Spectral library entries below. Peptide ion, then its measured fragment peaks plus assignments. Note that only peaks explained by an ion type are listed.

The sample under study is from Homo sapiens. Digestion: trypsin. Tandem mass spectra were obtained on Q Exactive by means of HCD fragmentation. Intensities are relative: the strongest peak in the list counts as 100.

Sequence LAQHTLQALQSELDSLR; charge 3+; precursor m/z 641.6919
157.135 21 a2
175.120 39 y1
185.132 22 b2
375.239 35 y3
396.723 21 b7^2
432.241 15 b8^2
465.244 17 y8-18^2
490.256 20 y4
551.298 21 b5
603.343 37 y5
732.384 25 y6
792.432 39 b7
819.425 100 y7
863.484 79 b8
930.453 32 y8-17
947.481 63 y8
How sure: firm

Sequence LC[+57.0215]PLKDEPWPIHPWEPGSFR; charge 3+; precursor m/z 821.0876
175.121 10 y1
246.130 9 a2
274.125 25 b2
339.245 5 int. PLK
371.180 7 b3
477.239 5 b8^2
484.253 6 b4
488.243 17 y8^2
547.766 11 y9-18^2
556.782 13 y9^2
563.299 31 y5
583.317 9 int. PLKDE
661.849 13 y11^2
692.343 12 y6
730.046 20 y18^3
730.380 33 y18^3 M+1
856.429 6 b7
858.934 11 y14-18^2
878.424 9 y7
936.440 5 b8-17
975.482 100 y8
989.494 18 y16^2
1046.032 6 y17^2
1094.550 38 y18^2
1112.542 24 y9
1122.554 11 b9-17
1139.560 9 b9
1236.644 5 b10
1322.695 19 y11
1349.695 9 b11
How sure: firm